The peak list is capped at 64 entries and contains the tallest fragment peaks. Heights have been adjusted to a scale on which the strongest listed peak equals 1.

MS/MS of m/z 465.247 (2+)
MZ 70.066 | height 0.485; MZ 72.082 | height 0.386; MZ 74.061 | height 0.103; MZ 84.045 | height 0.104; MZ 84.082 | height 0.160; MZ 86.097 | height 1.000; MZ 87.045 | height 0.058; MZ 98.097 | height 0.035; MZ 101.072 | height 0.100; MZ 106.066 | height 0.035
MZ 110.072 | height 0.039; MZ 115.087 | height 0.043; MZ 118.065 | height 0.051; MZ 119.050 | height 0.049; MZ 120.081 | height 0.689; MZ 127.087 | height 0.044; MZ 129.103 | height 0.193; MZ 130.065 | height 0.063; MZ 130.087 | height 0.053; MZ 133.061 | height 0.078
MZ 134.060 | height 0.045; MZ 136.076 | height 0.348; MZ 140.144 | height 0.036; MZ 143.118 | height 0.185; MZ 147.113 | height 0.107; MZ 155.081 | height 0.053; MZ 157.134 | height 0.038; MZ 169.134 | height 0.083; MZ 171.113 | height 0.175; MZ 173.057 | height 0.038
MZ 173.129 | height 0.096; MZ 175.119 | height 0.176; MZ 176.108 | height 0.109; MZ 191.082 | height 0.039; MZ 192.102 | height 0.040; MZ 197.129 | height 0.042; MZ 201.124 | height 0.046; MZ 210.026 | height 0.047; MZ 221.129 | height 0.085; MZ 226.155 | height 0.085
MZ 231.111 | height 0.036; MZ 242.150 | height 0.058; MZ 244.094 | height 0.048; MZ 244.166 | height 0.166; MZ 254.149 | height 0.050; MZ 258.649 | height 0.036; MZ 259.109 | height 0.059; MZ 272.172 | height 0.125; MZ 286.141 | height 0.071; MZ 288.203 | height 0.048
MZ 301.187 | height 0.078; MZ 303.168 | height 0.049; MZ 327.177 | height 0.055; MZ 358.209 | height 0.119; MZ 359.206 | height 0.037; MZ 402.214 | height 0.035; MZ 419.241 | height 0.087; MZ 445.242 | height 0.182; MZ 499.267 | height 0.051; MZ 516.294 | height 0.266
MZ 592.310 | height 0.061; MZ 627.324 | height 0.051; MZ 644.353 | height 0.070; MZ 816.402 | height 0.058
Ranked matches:
#1 LGDQPPFR, firm, 99%
PTMs: none; Chemical formula: C42H64N12O12; Calculated mass: 928.4767 Da; Share of listed intensity explained: 49%; Backbone bonds with an ion: 6 of 7
Fragment assignments: Imm-L/I 86.097 | Imm-F 120.081 | Imm-P 70.066 | y4 516.294 | a2 143.118 | y1 175.119 | b2 171.113 | Imm-Q-NH3 84.045 | Imm-Q 101.072 | y3 419.241 | b3 286.141 | y5 644.353 | y7 816.402 | y4-NH3 499.267 | y5-NH3 627.324 | internal-DQ 244.094 | internal-GD 173.057 | y4++ 258.649 | y3-NH3 402.214

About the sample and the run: Organism of origin: Mycolicibacterium smegmatis MC2 155. Conditions of this sample: strain: MC2155; treatment: anti-FLAG co-immunoprecipitation. For digestion, trypsin was used. Note that the instrument was Q Exactive.